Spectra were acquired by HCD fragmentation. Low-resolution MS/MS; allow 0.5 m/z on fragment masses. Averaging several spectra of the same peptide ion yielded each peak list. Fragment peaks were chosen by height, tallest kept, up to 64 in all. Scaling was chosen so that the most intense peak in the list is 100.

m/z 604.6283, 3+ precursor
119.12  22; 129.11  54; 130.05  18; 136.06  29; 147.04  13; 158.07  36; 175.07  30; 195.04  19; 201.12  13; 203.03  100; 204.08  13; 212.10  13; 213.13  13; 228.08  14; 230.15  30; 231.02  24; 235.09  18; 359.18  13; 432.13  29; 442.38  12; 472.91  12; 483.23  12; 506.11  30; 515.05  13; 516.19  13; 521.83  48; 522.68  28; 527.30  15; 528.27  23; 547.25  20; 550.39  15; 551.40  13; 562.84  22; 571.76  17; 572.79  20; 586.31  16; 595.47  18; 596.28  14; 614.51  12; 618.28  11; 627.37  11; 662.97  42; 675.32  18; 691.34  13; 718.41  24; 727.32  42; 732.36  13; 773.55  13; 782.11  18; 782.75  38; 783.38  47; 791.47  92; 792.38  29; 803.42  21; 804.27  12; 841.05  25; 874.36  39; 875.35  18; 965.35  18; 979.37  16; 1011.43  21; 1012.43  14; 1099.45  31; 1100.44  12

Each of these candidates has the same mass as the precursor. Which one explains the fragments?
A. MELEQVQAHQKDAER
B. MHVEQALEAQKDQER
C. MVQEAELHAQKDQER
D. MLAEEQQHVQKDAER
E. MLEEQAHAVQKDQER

Candidate C, MVQEAELHAQKDQER.

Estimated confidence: high
Marked peaks: [(175.07, "y1+ +R"), (432.13, "y3+ +QE"), (547.25, "y4+ +D"), (675.32, "y5+ +K"), (803.42, "y6+ +Q"), (874.36, "y7+ +A"), (1011.43, "y8+ +H"), (506.11, "y8++"), (562.84, "y9++ +L"), (627.37, "y10++ +E"), (662.97, "y11++ +A"), (727.32, "y12++ +E"), (791.47, "y13++ +Q"), (841.05, "y14++ +V"), (359.18, "b3+ +MVQ"), (158.07, "y1-NH3+"), (718.41, "y12-H2O++"), (213.13, "b2-H2O+"), (203.03, "a2+"), (804.27, "y6+ isotope"), (875.35, "y7+ isotope"), (1012.43, "y8+ isotope")]